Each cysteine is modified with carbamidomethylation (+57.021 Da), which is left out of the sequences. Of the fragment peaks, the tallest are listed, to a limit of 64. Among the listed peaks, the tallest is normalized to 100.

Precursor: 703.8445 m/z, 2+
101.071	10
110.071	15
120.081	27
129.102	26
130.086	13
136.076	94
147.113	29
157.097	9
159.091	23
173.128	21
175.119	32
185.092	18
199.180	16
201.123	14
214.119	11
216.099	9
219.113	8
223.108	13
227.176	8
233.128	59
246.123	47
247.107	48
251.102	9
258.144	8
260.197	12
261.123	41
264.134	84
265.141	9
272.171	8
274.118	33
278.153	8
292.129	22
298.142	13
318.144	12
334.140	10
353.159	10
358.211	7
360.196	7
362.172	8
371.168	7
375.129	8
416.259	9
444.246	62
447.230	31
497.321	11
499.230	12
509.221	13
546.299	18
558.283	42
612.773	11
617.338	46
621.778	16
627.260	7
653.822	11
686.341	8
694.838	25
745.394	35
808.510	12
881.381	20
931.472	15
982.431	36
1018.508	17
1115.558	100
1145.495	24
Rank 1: QYPSWQAVSANR
Certainty: 99%
Lower-ranked matches: none
Chemical formula: C62H91N19O19
Monoisotopic mass: 1405.6739 Da
Mass error: +0.4 ppm
Bonds covered: 9 of 11
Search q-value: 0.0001
Precursor neutral mass: 1405.674 Da
Fragment assignments: 175.119 (y(1) +R), 360.196 (y(3) +AN), 447.230 (y(4) +S), 546.299 (y(5) +V), 617.338 (y(6) +A), 745.394 (y(7) +Q), 931.472 (y(8) +W), 1018.508 (y(9) +S), 1115.558 (y(10) +P), 558.283 (y(10)^2+), 292.129 (b(2) +QY), 274.118 (b(2)-18), 371.168 (b(3)-18), 101.071 (a(1)), 264.134 (a(2)), 694.838 (p-18^2+), 157.097 (PS-28 internal), 185.092 (PS internal), 258.144 (AVS internal), 499.230 (PSWQ internal), 136.076 (Imm-Y), 159.091 (Imm-W)
Probable co-eluting peptide: YPYTGSLDCAMK (2+, m/z 703.31): 147.113 (y(1)), 261.123 (b(2)), 278.153 (y(2)), 509.221 (y(4)), 881.381 (y(8)), 982.431 (y(9)), 1145.495 (y(10))

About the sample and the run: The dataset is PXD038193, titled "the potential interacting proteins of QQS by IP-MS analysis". The sample derives from Arabidopsis thaliana. The sample: material: anthers; time: flower stage 12-15; genotype: QQS overexpression (35S:QQS-GFP); extract: anti-GFP immunoprecipitation. Digestion of the proteins employed trypsin. Peptides were fragmented with HCD and the spectra were recorded on LTQ.